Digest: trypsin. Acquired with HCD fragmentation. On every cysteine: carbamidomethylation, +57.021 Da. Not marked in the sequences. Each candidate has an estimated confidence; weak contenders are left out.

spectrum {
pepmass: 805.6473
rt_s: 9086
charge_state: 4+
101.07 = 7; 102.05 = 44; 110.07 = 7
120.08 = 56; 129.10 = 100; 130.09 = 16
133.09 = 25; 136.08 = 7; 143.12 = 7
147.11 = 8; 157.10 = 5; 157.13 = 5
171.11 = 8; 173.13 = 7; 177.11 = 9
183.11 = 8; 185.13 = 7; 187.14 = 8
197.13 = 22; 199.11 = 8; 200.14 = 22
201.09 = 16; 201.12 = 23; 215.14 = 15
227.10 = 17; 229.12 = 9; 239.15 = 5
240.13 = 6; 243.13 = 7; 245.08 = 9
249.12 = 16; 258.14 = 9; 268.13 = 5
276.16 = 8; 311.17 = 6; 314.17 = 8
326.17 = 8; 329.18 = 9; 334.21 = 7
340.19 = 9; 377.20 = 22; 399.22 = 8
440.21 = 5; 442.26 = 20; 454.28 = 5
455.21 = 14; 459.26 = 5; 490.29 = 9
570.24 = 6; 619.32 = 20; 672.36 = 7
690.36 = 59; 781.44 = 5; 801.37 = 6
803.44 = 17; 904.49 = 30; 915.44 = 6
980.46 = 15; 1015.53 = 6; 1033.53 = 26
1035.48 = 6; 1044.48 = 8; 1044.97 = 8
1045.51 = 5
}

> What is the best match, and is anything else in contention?
AKELPELDDEFAKDIDEEVETLAELTEK, 99%

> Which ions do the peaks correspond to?
102.05 Imm-E | 120.08 Imm-F | 129.10 y1-18 | 130.09 y1-17 | 147.11 y1 | 157.13 int LA-28 | 183.11 b2-17 | 185.13 int LA | 187.14 int TL-28 | 197.13 int TL-18 | 199.11 int PE-28 | 200.14 b2 | 201.09 int AE | 201.12 int LD-28 | 215.14 int TL | 227.10 int PE | 229.12 int LD | 243.13 int EL | 245.08 int DE | 258.14 y2-18 | 276.16 y2 | 311.17 b3-18 | 314.17 int LAE | 326.17 b6-17^2 | 329.18 b3 | 340.19 int ELP | 377.20 y3 | 442.26 b4 | 455.21 int PELD | 490.29 y4 | 570.24 int PELDD | 619.32 y5 | 672.36 y6-18 | 690.36 y6 | 781.44 b7 | 801.37 b14^2 | 803.44 y7 | 904.49 y8 | 915.44 b16^2 | 1015.53 y9-18 | 1033.53 y9 | 1035.48 b18-18^2 | 1044.48 b18^2

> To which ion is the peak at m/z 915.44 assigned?
m/z 915.44 is due to b16^2, that is, the first 16 residues (AKELPELDDEFAKDID), charge 2+.